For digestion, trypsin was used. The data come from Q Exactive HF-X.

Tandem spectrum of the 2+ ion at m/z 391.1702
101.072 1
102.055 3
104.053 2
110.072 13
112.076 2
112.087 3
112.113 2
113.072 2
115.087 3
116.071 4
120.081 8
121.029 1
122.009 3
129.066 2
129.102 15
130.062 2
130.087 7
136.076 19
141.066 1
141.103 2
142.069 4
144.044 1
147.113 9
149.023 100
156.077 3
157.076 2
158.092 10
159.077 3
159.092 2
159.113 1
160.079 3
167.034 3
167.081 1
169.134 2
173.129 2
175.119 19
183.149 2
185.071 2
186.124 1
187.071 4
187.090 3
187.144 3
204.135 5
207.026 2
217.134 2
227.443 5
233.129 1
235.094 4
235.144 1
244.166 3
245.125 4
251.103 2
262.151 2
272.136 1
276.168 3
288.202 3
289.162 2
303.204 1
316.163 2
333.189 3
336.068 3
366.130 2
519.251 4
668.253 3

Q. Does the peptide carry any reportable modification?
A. Yes, namely methylthio (MMTS) blocking on C2.

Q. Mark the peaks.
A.
  175.119 y1+ +R
  262.151 y2+ +S
  333.189 y3+ +A
  519.251 y5+ +GE
  668.253 y6+ +C(mmts)
  158.092 y1-NH3+
  245.125 y2-NH3+
  316.163 y3-NH3+
  235.094 a2+
  102.055 Imm-E
  112.087 Imm-R-NH3

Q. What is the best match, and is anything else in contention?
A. LC(mmts)GEASR, probability 0.95

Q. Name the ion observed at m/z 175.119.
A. m/z: 175.119 | Ion: y1+ | Description: the last residue (R), charge 1+

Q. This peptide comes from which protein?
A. Leucine-rich repeat-containing protein 41 (LRRC41, Q15345), residues 265 to 271.